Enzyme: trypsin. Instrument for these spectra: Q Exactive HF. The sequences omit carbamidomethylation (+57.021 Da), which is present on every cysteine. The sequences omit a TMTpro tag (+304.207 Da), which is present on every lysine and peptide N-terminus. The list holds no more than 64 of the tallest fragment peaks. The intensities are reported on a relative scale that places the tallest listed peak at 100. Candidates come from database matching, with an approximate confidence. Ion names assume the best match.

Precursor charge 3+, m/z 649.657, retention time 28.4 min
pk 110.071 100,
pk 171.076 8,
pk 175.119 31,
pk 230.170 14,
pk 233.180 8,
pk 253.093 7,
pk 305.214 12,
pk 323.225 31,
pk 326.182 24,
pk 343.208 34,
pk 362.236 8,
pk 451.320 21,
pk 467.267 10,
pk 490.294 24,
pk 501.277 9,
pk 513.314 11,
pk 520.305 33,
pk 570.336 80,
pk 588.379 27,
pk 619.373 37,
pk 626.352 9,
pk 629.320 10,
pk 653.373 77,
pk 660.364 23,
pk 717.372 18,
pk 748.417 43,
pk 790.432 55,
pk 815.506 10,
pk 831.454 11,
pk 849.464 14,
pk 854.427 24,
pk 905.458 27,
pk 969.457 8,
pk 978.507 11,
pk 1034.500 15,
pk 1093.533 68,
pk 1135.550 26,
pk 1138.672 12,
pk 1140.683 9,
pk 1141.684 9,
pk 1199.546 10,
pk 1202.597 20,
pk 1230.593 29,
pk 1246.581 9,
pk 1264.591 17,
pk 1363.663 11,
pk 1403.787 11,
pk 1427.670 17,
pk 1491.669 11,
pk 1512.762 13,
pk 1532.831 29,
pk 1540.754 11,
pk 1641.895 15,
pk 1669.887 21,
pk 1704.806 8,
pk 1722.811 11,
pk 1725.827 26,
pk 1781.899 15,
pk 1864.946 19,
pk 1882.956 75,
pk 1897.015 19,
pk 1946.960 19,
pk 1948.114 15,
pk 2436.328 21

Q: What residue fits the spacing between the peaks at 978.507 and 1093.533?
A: Gap of 115.026 observed, consistent with residue mass 115.027 for aspartate (D).

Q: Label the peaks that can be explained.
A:
immonium H 110.071
y1 175.119
internal-DH 253.093
tag ion 305.214
y3-NH3 326.182
y3 343.208
b1 362.236
y5 513.314
b3 520.305
y6 570.336
b4 619.373
y7-CH4SO 653.373
y7 717.372
b5 748.417
y8-CH4SO 790.432
b6-H2O 831.454
b6 849.464
y8 854.427
y9-CH4SO 905.458
y9 969.457
b7 978.507
y10-CH4SO 1034.500
b8 1093.533
y11-CH4SO 1135.550
y11 1199.546
a9 1202.597
b9 1230.593
y12-CH4SO 1264.591
y13-CH4SO 1363.663
y13 1427.670
b12 1491.669
b13-CH4SO 1540.754
prec 1946.960

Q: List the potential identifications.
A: GGTVETEDHM[Oxidation]GGIPAR
Estimated confidence: high

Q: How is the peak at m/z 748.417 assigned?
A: At m/z 748.417: b5, corresponding to the first 5 residues (GGTVE), charge 1+.